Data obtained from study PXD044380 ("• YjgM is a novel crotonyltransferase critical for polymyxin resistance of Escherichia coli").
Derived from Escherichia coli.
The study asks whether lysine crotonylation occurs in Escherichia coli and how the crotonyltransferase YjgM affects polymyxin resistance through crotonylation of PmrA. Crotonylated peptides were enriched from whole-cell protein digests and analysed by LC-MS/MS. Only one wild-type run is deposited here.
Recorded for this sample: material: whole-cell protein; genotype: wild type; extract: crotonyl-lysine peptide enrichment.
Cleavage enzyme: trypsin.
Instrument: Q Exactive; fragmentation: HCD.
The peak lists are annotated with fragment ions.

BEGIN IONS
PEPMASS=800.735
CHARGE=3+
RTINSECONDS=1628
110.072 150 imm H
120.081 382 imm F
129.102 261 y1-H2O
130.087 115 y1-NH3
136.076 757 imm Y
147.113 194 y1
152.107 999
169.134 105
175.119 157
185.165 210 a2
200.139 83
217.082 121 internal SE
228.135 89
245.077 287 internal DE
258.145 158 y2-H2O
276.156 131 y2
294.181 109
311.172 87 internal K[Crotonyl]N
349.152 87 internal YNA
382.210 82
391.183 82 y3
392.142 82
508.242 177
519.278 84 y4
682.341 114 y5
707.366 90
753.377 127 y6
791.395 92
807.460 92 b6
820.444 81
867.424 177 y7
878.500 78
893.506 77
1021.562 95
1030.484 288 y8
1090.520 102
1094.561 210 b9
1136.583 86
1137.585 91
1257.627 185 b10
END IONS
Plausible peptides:
1. VIK[Crotonyl]NHFASEYIYNAYKDEK - 99%
PTMs: crotonylation on K3 | Formula: C112H162N26O33 | Calculated monoisotopic mass: 2399.1798 Da | Share of listed intensity explained: 62% | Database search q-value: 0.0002 | Protein match: Bifunctional aldehyde-alcohol dehydrogenase AdhE (adhE, P0A9Q8) | Protein positions: 66-84 | Organism: Escherichia coli | Measured neutral mass: 2399.183 Da | Residues whose order the peaks leave open: V1-F6, A7-E9